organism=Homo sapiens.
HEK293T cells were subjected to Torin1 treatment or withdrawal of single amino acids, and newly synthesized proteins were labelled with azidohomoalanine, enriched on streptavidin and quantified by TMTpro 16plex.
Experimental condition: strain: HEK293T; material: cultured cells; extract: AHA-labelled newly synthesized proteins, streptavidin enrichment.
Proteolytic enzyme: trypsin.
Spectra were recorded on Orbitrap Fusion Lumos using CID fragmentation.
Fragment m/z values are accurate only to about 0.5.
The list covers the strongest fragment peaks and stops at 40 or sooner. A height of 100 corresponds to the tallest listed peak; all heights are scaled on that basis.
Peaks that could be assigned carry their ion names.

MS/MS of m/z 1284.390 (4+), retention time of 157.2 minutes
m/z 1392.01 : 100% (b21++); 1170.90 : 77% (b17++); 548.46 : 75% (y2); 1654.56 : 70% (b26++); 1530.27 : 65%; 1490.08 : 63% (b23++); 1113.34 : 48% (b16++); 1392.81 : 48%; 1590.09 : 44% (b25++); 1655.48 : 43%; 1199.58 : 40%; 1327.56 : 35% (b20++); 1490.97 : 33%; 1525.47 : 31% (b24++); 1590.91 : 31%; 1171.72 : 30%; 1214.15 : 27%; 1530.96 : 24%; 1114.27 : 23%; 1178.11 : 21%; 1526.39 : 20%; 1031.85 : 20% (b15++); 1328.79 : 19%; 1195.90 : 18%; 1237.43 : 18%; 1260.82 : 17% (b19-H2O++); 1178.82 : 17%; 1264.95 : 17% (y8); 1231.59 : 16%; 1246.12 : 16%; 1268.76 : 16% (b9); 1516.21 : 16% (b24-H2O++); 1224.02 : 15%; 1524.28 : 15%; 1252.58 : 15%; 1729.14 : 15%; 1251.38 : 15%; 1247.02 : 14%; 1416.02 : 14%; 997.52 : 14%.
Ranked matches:
1) (+304.21)-ITVEEALAHPYLEQYYDPTDEPVAEEPFTFAMELDDLPK(+304.21)	very likely
Modified residues: a TMTpro tag on the N-terminus and a TMTpro tag on K39
Molecular formula: C223[13C]14H351N45[15N]4O75S
Theoretical neutral mass: 5133.5230 Da
Share of listed intensity explained: 50%
Species: Homo sapiens
Neutral mass: 5133.531 Da
Stretches of unproven order: I1-H9, P10-Y15, P18-D20, P22-V23, P27-A31, M32-L37, P38-K39